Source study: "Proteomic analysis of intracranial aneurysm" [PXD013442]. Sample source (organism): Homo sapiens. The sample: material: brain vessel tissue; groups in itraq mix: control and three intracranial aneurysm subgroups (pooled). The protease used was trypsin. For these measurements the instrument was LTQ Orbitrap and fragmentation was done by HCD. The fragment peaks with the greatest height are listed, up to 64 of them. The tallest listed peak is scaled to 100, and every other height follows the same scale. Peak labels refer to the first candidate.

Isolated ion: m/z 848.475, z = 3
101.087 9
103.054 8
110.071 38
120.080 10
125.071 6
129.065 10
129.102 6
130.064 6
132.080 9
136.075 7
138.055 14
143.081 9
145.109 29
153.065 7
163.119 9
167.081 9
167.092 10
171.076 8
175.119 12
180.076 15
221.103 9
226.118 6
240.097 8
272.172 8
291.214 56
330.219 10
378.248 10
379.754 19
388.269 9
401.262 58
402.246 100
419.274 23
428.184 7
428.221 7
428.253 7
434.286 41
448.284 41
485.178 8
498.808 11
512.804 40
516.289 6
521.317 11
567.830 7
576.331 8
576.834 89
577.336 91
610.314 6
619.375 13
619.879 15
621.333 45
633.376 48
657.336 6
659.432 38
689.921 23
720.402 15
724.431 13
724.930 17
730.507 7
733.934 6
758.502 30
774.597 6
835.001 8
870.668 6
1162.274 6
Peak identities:
ion	m/z
y2-NH3+	402.246
b7++ M+1	577.336
b7++	576.834
y2-H2O+	401.262
y1+	291.214
b8++	633.376
y4+	621.333
b5++	448.284
b6++	512.804
b3+	659.432
immonium H	110.071
b4+	758.502
tag ion	145.109
b9++	689.921
y2+	419.274
b4++	379.754
b10-H2O++ M+1	724.930
y5+	720.402
b10-H2O++	724.431
b3++	330.219
a4+	730.507
b7-H2O++	567.830
y3-H2O+	516.289
Shortlist:
1. [iTRAQ4plex]-LK[iTRAQ4plex]EVHEQLLSTEQVSDQK[iTRAQ4plex] (99%)
PTMs: an iTRAQ 4-plex tag on the N-terminus, an iTRAQ 4-plex tag on K2 and an iTRAQ 4-plex tag on K18; Cleavages seen: 11 of 17; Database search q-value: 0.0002; Protein match: Multimerin-1 (MMRN1, Q13201); Neutral mass: 2542.403 Da; Order taken from the database: L1-E3, S10-Q13, S15-D16